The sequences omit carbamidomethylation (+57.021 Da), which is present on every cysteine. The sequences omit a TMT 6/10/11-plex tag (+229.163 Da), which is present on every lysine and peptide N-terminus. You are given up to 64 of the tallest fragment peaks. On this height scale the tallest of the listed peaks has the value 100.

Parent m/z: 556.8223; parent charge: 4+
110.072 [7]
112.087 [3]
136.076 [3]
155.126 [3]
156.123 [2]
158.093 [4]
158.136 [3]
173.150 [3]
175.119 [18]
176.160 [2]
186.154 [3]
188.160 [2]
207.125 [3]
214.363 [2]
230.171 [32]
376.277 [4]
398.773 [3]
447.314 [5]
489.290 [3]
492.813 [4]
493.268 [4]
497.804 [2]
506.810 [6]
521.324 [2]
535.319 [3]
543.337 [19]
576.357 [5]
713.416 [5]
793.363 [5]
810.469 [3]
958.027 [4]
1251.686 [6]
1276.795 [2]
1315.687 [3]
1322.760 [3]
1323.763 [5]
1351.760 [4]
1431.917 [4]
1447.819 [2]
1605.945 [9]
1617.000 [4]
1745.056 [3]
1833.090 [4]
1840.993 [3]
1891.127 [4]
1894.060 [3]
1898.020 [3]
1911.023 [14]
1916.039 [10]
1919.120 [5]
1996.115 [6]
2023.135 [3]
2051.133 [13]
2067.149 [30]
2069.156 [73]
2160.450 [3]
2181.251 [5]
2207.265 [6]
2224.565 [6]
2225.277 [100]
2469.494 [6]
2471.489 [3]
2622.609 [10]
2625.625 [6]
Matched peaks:
mz,ion
175.119,y1
793.363,y7
1894.060,y13
489.290,b3
1431.917,b7
1617.000,b9
1745.056,b10
1919.120,b12
158.093,y1-NH3
1891.127,a12
112.087,imm. R-NH3
230.171,intact tag
Hits: {"TGTVKKEGQQSSMR": 0.90}
Mods: only the fixed ones; Elemental formula: C85[13C]12H169N24[15N]3O29S; Error: -0.6 ppm; Explained intensity: 17%; Bond coverage: 7 of 13; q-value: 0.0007; Precursor neutral mass: 2223.260 Da

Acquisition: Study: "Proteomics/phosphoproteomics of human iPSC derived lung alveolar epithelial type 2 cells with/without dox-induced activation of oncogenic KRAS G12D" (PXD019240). Taxonomy: Homo sapiens. Sample conditions: strain: iPSC line with NKX2-1 GFP and SFTPC tdTomato reporters; material: iPSC-derived alveolar epithelial type 2 cells; genotype: doxycycline-inducible KRAS G12D in AAVS1; extract: whole proteome; tmt mix: doxycycline vs vehicle. Digested with trypsin. The mass spectrometer used for acquisition was Q Exactive HF-X. Where isotope peaks gave a fragment's charge, it was converted to its singly charged m/z.